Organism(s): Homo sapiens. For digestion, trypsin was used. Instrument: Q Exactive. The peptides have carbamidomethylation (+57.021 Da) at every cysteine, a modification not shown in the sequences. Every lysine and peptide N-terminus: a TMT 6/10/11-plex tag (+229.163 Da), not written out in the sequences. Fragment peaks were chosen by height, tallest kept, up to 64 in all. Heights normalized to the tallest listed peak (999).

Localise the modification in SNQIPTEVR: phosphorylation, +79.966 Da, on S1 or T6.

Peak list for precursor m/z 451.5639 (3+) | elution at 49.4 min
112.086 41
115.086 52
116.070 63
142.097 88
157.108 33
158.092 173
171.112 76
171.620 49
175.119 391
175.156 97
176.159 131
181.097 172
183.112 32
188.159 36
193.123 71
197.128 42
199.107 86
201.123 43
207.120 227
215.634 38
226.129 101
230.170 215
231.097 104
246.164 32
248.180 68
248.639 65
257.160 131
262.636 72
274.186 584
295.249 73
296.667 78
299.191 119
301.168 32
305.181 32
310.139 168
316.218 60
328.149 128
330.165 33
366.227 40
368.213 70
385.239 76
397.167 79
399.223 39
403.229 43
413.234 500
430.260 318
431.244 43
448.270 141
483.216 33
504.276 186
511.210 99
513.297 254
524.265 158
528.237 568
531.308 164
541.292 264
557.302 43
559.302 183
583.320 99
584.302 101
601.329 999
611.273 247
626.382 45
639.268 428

What is seen for y4+ at 504.276, y5+ at 601.329 and b3+ at 639.268 fits S1 and does not fit T6. Modification site S1, peptide S[+79.9663]NQIPTEVR.

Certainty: 99%
Fragment annotation: 601.329 y5+ | 274.186 y2+ | 413.234 b2-H3PO4+ | 639.268 b3+ | 175.119 y1+ | 541.292 b3-H3PO4+ | 611.273 a3+ | 230.170 intact tag | 504.276 y4+ | 158.092 y1-NH3+ | 181.097 internal-PT-H2O | 310.139 internal-PTE-H2O | 257.160 y2-NH3+ | 328.149 internal-PTE | 231.097 internal-TE | 584.302 y5-NH3+ | 583.320 y5-H2O+ | 511.210 b2+ | 199.107 internal-PT | 397.167 b1+ | 171.112 internal-PT-CO | 403.229 y3+ | 112.086 immonium R-NH3 | 330.165 internal-TEV | 157.108 y1-H2O+ | 483.216 a2+ | 301.168 y5++